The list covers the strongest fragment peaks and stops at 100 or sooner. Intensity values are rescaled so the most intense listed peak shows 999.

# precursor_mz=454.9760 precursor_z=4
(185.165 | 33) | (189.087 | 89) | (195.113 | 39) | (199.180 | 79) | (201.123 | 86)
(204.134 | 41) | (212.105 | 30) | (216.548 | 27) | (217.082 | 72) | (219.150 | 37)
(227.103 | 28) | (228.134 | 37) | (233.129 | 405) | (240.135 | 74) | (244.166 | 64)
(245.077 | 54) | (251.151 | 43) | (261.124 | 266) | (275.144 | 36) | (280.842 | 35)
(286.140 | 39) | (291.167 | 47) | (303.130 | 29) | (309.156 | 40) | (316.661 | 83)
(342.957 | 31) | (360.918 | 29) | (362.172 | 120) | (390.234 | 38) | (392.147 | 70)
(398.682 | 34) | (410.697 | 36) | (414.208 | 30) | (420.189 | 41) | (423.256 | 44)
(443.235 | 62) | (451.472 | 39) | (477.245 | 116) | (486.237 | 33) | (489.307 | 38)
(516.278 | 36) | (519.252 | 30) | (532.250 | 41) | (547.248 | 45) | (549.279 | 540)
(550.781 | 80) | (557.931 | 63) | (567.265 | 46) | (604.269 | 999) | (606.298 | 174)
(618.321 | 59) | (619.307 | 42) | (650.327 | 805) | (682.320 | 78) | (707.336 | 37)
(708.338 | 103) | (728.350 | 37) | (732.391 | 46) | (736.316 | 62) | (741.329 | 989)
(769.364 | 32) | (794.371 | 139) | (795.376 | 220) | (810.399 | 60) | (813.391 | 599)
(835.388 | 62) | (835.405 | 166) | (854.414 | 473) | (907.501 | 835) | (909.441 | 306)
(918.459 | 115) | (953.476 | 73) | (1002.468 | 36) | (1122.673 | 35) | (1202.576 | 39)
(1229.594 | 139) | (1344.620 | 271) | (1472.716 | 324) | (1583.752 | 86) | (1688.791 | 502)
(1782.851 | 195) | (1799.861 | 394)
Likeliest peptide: KSEKDEFVLHGENER (almost certain, 99%)
PTMs: none; Chemical formula: C77H121N23O28; Calculated mass: 1815.8751 Da; Mass error: -0.1 ppm; Matched intensity: 39%; Bonds covered: 10 of 14; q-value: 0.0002; From protein: DNA-directed RNA polymerase I subunit RPA49 (RPA49, Q01080); Residues: 45-59; Precursor neutral mass: 1815.875 Da; Order not shown by the fragments: S2-E3, E12-R15
Ions assigned:
| m/z | ion |
|---|---|
| 547.248 | y4 |
| 604.269 | y5 +G |
| 741.329 | y6 +H |
| 854.414 | y7 +L |
| 953.476 | y8 +V |
| 477.245 | y8 2+ |
| 550.781 | y9 2+ +F |
| 1229.594 | y10 +E |
| 1344.620 | y11 +D |
| 1472.716 | y12 +K |
| 1688.791 | y14 +SE |
| 606.298 | y10-H2O 2+ |
| 728.350 | y12-NH3 2+ |
| 1583.752 | y13-H2O |
| 228.134 | b4-H2O 2+ |
| 286.140 | b5-NH3 2+ |
| 189.087 | int SE-CO |
| 217.082 | int SE |
| 245.077 | int DE |
| 251.151 | int LH |
| 392.147 | int DEF |

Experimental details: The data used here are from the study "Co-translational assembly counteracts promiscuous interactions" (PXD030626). Sample source (organism): Saccharomyces cerevisiae. Recorded for this sample: material: affinity pull-down eluate. The protein sample was treated with trypsin for digestion. Instrument | Orbitrap Fusion Lumos. Peaks come from MaxQuant's processed lists, in which most multiply charged fragments are given as 1+.